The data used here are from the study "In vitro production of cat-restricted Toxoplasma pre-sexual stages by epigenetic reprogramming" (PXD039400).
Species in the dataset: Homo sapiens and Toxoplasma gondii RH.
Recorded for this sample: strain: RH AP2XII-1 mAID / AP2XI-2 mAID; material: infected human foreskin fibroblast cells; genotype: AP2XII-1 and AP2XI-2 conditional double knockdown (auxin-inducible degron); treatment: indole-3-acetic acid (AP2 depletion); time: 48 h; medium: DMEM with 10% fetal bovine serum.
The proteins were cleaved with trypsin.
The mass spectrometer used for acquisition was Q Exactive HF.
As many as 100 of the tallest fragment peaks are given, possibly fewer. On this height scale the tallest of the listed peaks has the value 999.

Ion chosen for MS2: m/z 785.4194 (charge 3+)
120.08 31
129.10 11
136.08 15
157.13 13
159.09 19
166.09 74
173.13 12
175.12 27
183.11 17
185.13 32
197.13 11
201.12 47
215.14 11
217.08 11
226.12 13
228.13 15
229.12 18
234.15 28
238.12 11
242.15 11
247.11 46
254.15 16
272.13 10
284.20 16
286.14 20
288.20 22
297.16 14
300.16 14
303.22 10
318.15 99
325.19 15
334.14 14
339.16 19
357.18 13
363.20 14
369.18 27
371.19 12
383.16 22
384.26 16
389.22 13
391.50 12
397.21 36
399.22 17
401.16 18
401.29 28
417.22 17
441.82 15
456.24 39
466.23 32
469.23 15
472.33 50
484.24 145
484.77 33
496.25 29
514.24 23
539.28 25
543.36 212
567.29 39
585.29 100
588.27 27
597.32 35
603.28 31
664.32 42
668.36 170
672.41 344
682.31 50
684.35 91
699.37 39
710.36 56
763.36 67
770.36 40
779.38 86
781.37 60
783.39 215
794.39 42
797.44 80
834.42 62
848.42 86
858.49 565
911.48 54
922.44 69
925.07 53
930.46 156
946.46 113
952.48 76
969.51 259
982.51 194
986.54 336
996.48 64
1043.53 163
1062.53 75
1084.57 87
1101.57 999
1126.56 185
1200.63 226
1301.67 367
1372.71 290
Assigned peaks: {"a2": 157.13, "imm(W)": 159.09, "internal-TV-CO": 173.13, "y1": 175.12, "internal-TV-H2O": 183.11, "b2": 185.13, "internal-TV": 201.12, "internal-LN": 228.13, "internal-VE": 229.12, "internal-GDV": 272.13, "b3": 284.20, "internal-VEG": 286.14, "y2": 288.20, "internal-AVE": 300.16, "internal-AVEG": 357.18, "y3-NH3": 384.26, "y3": 401.29, "y4": 472.33, "y8-H2O^2": 484.77, "y5": 543.36, "b6-H2O": 567.29, "b6": 585.29, "y6": 672.41, "b7": 684.35, "b8": 797.44, "y7": 858.49, "b9": 911.48, "y8-NH3": 969.51, "b10": 982.51, "y8": 986.54, "y9": 1101.57, "y10": 1200.63, "y11": 1301.67, "y12": 1372.71}
Proposed sequence: LAVEGDVLNAATVDQWEAALLR
Reliability: high
Other contenders: none in contention
Mods: none
Molecular formula: C104H168N28O34
Monoisotopic mass: 2353.2278 Da
Share of listed intensity explained: 59%
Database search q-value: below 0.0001
Observed mass: 2353.236 Da
Stretches of unproven order: L1-A2, E4-D6